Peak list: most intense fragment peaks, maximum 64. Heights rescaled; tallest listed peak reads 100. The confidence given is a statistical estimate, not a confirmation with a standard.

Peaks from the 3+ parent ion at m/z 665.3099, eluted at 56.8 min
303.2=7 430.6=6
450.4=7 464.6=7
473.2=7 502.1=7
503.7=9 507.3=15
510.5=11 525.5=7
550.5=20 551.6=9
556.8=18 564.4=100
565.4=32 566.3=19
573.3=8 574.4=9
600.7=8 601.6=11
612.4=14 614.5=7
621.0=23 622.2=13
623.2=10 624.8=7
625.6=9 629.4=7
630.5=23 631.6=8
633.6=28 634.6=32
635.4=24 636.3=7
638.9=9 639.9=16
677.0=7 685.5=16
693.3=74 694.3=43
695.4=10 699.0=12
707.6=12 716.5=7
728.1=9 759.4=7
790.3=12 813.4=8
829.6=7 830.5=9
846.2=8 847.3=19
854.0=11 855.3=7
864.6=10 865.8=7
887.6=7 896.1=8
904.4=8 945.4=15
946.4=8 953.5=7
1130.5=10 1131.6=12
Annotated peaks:
ion	m/z
y2 +QR	303.2
y3 +F	450.4
y4 +G	507.3
y5 +G	564.4
y6 +E	693.3
y7 +K(carb)	864.6
y9++ +GQ	525.5
y15++	854.0
y16++ +T	904.4
b4	573.3
b6 +EG	759.4
b7 +A	830.5
b8 +D	945.4
b8++	473.2
b10 +GQ	1130.5
b7-NH3	813.4
b10-H2O++	556.8
y5 13C	565.4
y6 13C	694.3
b8 13C	946.4
Leading candidate: WTEREGADGQK(carb)EGGFQR [90%]
Modified residues: carbamylation on K11 | Elemental formula: C83H124N28O30 | Monoisotopic mass: 1992.9038 Da | Explained intensity: 44% | Bond coverage: 12 of 16 | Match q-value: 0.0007 | Measured neutral mass: 1992.908 Da | Stretches of unproven order: E3-R4, E5-G6, G9-Q10, Q16-R17

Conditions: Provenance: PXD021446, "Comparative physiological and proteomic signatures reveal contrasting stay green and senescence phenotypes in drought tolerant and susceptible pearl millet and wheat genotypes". Organisms in this study: Triticum aestivum and [Pennisetum] glaucum subsp. monodii. Experimental condition: extract: total protein, SDS-PAGE pre-fractionated, in-gel tryptic digest. enzyme=trypsin. For these measurements the instrument was LTQ Orbitrap Elite and fragmentation was done by CID. Fragment m/z values are accurate only to about 0.5.